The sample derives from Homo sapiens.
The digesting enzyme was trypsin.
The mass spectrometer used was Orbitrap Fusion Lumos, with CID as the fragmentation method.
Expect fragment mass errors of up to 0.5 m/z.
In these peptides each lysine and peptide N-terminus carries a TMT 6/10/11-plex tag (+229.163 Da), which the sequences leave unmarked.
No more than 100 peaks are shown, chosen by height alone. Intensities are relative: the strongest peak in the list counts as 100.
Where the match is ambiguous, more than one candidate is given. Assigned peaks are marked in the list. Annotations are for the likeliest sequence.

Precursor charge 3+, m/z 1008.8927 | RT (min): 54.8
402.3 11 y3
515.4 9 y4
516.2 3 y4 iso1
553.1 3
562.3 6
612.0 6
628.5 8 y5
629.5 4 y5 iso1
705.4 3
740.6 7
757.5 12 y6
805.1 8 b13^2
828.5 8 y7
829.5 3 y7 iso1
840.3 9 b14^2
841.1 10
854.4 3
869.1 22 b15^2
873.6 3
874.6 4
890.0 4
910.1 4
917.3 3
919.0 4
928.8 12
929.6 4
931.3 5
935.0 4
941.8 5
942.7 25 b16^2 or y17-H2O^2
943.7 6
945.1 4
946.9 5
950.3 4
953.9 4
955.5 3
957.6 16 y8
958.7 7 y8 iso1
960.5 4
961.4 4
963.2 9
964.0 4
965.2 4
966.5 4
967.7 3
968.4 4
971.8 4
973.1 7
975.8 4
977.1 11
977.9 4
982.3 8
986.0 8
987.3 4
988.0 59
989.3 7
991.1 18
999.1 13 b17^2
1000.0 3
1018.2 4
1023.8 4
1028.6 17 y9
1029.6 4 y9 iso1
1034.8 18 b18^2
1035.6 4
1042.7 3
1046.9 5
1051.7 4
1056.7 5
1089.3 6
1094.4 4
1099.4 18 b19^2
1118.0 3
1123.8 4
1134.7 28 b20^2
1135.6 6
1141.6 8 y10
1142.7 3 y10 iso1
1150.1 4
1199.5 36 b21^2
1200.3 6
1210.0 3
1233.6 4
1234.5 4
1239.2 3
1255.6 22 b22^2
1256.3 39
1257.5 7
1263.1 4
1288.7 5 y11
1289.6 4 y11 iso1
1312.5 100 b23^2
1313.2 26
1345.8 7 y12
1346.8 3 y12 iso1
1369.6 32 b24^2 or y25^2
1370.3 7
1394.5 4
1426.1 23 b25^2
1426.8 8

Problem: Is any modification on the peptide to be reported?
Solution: Modifications to report: none.

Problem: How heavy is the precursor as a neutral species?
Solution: With 1.00728 as the proton mass, (m/z − 1.00728) × 3 = 3023.656 Da.

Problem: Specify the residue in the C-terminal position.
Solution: Arginine, R.

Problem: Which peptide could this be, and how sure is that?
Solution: GHAAPILYAVWAEAGFLAEAELLNLR (confidence 99%)

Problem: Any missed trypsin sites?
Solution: Missed cleavages: none.

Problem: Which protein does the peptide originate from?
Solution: Transketolase (TKT, P29401), residues 76 to 101.